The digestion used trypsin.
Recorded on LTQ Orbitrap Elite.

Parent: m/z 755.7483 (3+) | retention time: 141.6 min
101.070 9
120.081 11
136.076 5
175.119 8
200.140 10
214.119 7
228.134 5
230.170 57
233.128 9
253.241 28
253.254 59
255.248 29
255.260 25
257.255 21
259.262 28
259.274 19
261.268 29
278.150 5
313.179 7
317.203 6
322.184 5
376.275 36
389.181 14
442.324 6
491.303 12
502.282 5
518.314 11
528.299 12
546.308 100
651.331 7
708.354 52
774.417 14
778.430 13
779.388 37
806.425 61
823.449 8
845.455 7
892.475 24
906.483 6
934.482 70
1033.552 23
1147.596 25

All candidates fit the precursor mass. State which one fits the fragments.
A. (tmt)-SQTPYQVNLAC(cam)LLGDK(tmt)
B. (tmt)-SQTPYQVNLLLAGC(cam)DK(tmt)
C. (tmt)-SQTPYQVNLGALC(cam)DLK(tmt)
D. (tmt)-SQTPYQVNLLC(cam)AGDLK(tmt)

(tmt)-SQTPYQVNLLLAGC(cam)DK(tmt), option B.

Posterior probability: 99%
Assignments: {"546.308": "b3", "934.482": "b6", "806.425": "b5", "230.170": "whole tag", "708.354": "y4", "779.388": "y5", "376.275": "y1", "1147.596": "b8", "892.475": "y6", "1033.552": "b7", "389.181": "internal-PYQ", "778.430": "a5", "528.299": "b3-H2O", "491.303": "y2", "518.314": "a3", "200.140": "internal-QV-CO", "101.070": "Q immonium", "214.119": "internal-VN", "651.331": "y3", "906.483": "a6", "317.203": "b1", "136.076": "Y immonium", "228.134": "internal-QV"}